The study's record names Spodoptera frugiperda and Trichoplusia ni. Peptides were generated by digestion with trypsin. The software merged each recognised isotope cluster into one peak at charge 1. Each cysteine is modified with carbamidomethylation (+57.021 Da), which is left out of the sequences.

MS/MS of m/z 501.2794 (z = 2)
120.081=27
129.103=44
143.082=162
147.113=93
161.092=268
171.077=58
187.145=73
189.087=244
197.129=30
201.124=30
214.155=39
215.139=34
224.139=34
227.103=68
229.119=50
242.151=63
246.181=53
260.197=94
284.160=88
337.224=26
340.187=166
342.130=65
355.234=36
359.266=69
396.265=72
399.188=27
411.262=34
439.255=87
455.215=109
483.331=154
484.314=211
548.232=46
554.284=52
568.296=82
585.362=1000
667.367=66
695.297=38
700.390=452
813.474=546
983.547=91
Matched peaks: y1 = 147.113; y2 = 246.181; y3 = 359.266; y5 = 585.362; y6 = 700.390; y7 = 813.474; b2 = 189.087; y1-H2O = 129.103; b2-H2O = 171.077; b3-H2O = 284.160; b4-H2O = 399.188; a2 = 161.092; int(TL-CO) = 187.145; int(TL-H2O) = 197.129; int(LD-CO) = 201.124; int(TL) = 215.139; int(PE) = 227.103; int(LD) = 229.119; int(PEL) = 340.187; int(DPE) = 342.130; int(PELV) = 439.255; int(LDPE) = 455.215
Match: STLDPELVK 99%
PTMs: none; Molecular formula: C44H76N10O16; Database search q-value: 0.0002; Observed mass: 1000.544 Da; Order taken from the database: S1-T2, P5-E6